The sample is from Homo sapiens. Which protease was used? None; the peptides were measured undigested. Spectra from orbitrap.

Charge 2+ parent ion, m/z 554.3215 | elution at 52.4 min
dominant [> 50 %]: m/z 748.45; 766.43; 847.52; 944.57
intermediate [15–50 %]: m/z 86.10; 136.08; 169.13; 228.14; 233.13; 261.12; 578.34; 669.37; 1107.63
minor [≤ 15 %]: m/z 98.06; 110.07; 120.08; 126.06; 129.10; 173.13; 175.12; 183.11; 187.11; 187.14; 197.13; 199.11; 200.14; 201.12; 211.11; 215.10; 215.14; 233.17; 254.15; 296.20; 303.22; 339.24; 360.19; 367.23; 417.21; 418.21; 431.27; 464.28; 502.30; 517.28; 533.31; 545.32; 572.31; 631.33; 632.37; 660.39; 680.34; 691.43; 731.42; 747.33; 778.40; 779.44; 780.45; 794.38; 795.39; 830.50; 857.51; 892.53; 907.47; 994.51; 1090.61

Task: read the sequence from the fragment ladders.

Precursor m/z 554.3215, charge 2+, neutral mass 1106.628 Da.

Here is the y series, read from the C-terminus and starting from water plus a proton (19.018):
y1 175.12: +156.10 = R
y2 303.22: +128.10 = K
y3 431.27: +128.05 = Q
y4 578.34: +147.07 = F
y5 691.43: +113.09 = L/I
y6 748.45: +57.02 = G
y7 847.52: +99.07 = V
y8 944.57: +97.05 = P
End of the y ladder to MH+: 163.07 = Y

With a proton (1.007) as the starting point, the b ladder from the N-terminus reads:
b2 261.12: +260.11 = possibly L/I + M(+15.99), or P + Y
b3 360.19: +99.07 = V
b4 417.21: +57.02 = G

The peptide in the match is YPVGIFQKR, at 1106.624 Da by calculation. Note that the steps do not separate L from I.

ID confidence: 0.99
Fragment matches: {"y8": 944.57, "y6": 748.45, "y7": 847.52, "p": 1107.63, "immonium L/I": 86.10, "y4": 578.34, "b2": 261.12, "immonium Y": 136.08, "PV-CO internal": 169.13, "a2": 233.13, "y1": 175.12, "PV internal": 197.13, "y5": 691.43, "immonium F": 120.08, "PVG internal": 254.15, "b3": 360.19, "b4": 417.21, "y6-NH3": 731.42, "y3": 431.27, "PVGI internal": 367.23, "p-H2O++": 545.32, "y2": 303.22, "y8-NH3++": 464.28}